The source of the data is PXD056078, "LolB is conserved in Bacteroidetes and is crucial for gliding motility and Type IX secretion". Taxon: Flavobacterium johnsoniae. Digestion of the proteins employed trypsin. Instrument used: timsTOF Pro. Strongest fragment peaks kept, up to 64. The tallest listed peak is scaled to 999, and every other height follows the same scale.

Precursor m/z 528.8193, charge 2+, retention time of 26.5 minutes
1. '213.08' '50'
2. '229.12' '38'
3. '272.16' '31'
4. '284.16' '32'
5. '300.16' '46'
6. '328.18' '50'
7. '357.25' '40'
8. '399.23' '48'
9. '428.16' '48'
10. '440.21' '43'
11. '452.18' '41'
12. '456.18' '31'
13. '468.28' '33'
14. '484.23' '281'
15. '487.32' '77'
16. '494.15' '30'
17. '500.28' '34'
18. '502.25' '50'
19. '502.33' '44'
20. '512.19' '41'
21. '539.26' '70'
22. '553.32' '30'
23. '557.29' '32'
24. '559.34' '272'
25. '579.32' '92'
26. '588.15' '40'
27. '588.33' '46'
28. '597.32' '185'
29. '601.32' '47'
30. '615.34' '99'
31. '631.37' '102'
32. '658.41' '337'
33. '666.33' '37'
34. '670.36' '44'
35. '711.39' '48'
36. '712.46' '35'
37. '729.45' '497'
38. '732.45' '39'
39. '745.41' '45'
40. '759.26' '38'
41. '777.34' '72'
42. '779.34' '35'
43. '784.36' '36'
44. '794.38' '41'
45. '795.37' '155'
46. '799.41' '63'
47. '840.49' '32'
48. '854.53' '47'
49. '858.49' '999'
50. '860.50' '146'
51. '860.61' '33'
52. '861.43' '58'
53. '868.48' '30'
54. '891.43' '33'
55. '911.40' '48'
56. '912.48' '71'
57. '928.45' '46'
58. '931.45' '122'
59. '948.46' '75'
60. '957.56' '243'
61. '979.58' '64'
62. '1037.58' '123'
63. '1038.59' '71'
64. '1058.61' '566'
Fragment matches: 357.25 (y3 +IPK), 559.34 (y5 +TT), 658.41 (y6 +V), 729.45 (y7 +A), 858.49 (y8 +E), 957.56 (y9 +V), 399.23 (b4), 272.16 (internal-AVT), 300.16 (internal-VEA)
Top hit: VVEAVTTIPK
Confidence in the match: confident
Modifications: none | Theoretical neutral mass: 1055.6227 Da | Backbone bonds with an ion: 6 of 9 | Protein match: Hypothetical lipoprotein (Fjoh_1697, A5FJ97) | Stretches of unproven order: I8-K10